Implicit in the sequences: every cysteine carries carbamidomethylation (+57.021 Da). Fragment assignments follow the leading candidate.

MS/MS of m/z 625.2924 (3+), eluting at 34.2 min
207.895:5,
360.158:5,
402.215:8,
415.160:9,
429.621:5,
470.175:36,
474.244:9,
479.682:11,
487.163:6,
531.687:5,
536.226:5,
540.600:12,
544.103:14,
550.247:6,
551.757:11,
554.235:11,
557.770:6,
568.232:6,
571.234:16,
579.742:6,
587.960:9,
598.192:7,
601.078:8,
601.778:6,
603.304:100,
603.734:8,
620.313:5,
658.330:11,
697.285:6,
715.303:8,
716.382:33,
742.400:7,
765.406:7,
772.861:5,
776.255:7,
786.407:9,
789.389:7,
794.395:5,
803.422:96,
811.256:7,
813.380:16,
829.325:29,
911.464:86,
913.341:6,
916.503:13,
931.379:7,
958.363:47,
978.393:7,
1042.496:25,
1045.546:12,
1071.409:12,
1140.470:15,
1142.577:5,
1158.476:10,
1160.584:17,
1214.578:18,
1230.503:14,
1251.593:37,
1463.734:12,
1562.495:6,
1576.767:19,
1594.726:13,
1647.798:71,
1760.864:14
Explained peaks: 402.215 [y7++], 415.160 [b7++], 470.175 [b4], 479.682 [b8++], 536.226 [b9++], 571.234 [b10-NH3++], 579.742 [b10++], 603.304 [y5], 697.285 [b6-NH3], 716.382 [y6], 786.407 [y7-NH3], 803.422 [y7], 829.325 [b7], 916.503 [y8], 958.363 [b8], 1045.546 [y9], 1140.470 [b10-H2O], 1142.577 [y10-H2O], 1158.476 [b10], 1160.584 [y10]
Top hit: HSMNPFDELSIEEAVR
Confidence in the match: 0.90
Modified residues: none
Calculated monoisotopic mass: 1872.8676 Da
Intensity explained: 46%
Neutral mass: 1872.855 Da

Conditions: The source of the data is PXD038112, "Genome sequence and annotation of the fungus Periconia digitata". Sample species: Periconia digitata. The sample: strain: Y3 (CNCM I-4278); material: mycelium. Protein digestion was performed with trypsin. Instrument = timsTOF Pro.